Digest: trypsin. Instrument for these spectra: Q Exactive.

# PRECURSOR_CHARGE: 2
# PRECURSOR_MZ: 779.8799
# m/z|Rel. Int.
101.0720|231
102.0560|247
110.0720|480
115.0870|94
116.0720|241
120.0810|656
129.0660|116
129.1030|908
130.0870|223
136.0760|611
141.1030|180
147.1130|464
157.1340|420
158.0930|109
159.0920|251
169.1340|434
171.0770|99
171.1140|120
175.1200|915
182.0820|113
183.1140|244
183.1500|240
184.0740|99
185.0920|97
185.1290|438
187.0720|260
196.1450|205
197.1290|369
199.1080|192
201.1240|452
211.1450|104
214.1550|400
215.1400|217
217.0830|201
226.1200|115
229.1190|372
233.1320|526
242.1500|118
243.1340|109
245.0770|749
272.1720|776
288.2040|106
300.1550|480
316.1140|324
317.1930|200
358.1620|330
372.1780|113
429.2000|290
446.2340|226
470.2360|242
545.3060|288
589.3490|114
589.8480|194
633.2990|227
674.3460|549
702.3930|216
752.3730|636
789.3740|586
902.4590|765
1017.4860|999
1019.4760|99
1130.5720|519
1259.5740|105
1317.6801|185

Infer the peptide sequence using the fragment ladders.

Charge 2+ and m/z 779.8799 put the neutral mass of the precursor at 1557.745 Da.

From a start of water plus a proton (19.018), the y ions read from the C-terminal end:
y1 175.1200: +156.1022 = R
y3 317.1930: +142.0730 = a mass that would fit A + A
y4 446.2340: +129.0410 = E
y5 545.3060: +99.0720 = V
y6 674.3460: +129.0400 = E
y7 789.3740: +115.0280 = D
y8 902.4590: +113.0850 = L/I
y9 1017.4860: +115.0270 = D
y10 1130.5720: +113.0860 = L/I
Delta (MH+ - last y): 428.18 = an unassigned stretch

b ions in order from the N-terminus, measured from a proton (1.007):
b2 185.1290: +184.1217 = perhaps A + L/I (order unknown)
b3 300.1550: +115.0260 = D
b4 429.2000: +129.0450 = E

Sequence with mass gaps: [184.1217 Da]DELDLDEVE[142.0730 Da]R. Any L could be I.

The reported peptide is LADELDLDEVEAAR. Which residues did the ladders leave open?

Gap 184.1217 -> LA (184.121)
Gap 142.0730 -> AA (142.074)
Total: 1557.752 Da calculated, 1557.745 Da from the precursor.

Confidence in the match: 0.99
Ion assignments: 102.0560: immonium E | 157.1340: a2 | 158.0930: y1-NH3 | 175.1200: y1 | 185.1290: b2 | 300.1550: b3 | 316.1140: ADE internal | 317.1930: y3 | 358.1620: DEL internal | 429.2000: b4 | 446.2340: y4 | 545.3060: y5 | 674.3460: y6 | 789.3740: y7 | 902.4590: y8 | 1017.4860: y9 | 1130.5720: y10